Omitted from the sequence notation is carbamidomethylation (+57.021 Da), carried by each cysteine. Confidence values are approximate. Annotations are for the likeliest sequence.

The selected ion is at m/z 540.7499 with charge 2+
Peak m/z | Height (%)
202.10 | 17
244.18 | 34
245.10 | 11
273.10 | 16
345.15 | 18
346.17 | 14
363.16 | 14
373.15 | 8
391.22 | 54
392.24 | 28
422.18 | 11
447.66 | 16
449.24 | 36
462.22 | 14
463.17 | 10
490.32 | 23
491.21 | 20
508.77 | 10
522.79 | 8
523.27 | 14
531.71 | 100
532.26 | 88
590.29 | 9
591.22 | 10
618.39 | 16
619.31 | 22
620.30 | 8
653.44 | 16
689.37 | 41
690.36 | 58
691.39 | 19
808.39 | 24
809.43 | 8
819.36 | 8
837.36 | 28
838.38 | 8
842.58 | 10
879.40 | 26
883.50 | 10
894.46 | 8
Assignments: no ion series assigned
Top candidate: no confident match

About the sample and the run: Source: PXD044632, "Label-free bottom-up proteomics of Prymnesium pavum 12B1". The sample analysed here came from Prymnesium parvum. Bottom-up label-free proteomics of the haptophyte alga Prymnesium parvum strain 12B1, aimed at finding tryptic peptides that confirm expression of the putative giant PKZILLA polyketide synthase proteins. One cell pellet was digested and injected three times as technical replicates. Sample conditions: strain: 12B1; material: lyophilized cell pellet; extract: tryptic peptides (urea/SDS lysate). The protein sample was treated with trypsin for digestion. Fragment spectra were generated by CID and measured on Orbitrap Fusion. Fragment m/z values are accurate only to about 0.5.